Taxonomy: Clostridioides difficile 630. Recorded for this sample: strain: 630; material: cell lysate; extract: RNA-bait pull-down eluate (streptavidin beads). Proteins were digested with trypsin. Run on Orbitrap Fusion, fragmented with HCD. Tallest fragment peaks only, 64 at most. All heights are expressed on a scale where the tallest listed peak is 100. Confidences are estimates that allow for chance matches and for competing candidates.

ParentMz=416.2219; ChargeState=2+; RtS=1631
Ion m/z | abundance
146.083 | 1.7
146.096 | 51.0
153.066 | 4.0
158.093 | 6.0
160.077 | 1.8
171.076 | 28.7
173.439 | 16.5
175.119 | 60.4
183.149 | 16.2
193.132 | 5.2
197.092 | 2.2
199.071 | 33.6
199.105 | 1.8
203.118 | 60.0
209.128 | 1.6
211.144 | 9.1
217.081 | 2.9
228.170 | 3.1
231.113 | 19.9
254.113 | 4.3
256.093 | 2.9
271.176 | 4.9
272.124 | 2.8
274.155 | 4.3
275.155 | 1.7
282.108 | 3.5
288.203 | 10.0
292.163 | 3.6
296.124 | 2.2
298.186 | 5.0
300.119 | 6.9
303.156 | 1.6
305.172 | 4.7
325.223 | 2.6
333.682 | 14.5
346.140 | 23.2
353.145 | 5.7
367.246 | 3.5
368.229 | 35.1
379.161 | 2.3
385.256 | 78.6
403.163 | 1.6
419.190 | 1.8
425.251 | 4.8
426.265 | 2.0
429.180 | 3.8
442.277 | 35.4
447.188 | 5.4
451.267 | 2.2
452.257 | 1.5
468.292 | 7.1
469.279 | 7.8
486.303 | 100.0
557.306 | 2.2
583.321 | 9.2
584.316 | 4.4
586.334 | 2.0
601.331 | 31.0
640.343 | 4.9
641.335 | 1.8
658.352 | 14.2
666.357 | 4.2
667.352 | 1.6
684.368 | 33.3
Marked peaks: a1 (146.096); y1-NH3 (158.093); y1 (175.119); internal-PI-CO (183.149); internal-DT-H2O (199.071); a2 (203.118); internal-PI (211.144); internal-DT (217.081); b2 (231.113); y2-NH3 (271.176); y2 (288.203); y5-H2O 2+ (292.163); b3 (346.140); y3-H2O (367.246); y3-NH3 (368.229); y3 (385.256); a4 (419.190); b4-H2O (429.180); b4 (447.188); y4-H2O (468.292); y4-NH3 (469.279); y4 (486.303); y5-H2O (583.321); y5 (601.331); y6-H2O (640.343); y6 (658.352)
Putative peptide: (+26)-FGDTPIR
Estimated probability: 0.90
Modifications: an acetaldehyde adduct on the N-terminus
Error: +0.7 ppm
Explained intensity: 73%
Bond coverage: 6 of 6
Neutral mass: 830.429 Da